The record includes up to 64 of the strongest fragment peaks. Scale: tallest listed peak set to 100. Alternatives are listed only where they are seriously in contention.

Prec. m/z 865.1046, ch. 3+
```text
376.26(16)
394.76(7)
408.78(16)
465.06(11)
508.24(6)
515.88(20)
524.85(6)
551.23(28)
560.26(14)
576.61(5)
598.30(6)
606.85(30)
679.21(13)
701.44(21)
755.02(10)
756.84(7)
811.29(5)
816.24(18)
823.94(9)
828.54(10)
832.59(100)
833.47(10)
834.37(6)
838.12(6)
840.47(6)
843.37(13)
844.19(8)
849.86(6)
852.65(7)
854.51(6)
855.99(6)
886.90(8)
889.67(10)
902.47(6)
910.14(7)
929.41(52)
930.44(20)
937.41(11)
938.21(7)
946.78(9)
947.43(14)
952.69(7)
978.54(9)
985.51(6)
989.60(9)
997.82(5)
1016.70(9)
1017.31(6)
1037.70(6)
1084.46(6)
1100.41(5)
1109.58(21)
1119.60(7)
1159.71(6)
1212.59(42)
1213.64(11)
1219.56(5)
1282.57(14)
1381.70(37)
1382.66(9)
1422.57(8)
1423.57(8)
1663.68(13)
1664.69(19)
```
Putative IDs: {"(tmt)-YDGNHIPGSPLQFYVDAINSR as its M+1 isotope": "fair, 80%", "(tmt)-YDGNHIPGSPLQ(deam)FYVDAINSR": "speculative, 5%"}
From protein: Filamin-C (FLNC, Q14315) | Location: 1840-1860 | Taxon: Homo sapiens
Explained peaks, assuming the first:
m/z 376.26: y3
m/z 408.78: b5²⁺
m/z 465.06: b6²⁺
m/z 508.24: b2
m/z 560.26: y5
m/z 606.85: y10²⁺
m/z 679.21: b4
m/z 755.02: b12²⁺
m/z 816.24: b5
m/z 828.54: b13²⁺
m/z 832.59: y15²⁺
m/z 910.14: b14²⁺
m/z 929.41: b6
m/z 930.44: b6 iso1
m/z 937.41: y8
m/z 938.21: y8 iso1
m/z 1016.70: b16²⁺
m/z 1084.46: y9
m/z 1212.59: y10
m/z 1213.64: y10 iso1
m/z 1422.57: y12
m/z 1423.57: y12 iso1
m/z 1663.68: y15

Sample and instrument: The biological material was derived from Homo sapiens. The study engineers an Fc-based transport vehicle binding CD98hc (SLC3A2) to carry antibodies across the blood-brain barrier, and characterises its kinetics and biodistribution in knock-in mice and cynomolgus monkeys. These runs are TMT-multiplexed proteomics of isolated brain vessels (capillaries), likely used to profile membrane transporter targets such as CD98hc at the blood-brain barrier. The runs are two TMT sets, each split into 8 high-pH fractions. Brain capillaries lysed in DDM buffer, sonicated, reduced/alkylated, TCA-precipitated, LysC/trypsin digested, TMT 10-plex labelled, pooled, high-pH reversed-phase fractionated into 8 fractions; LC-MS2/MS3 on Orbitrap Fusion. Digested with trypsin. The instrument was Orbitrap Fusion, and the fragmentation method was CID. Fragment tolerance: 0.5 m/z.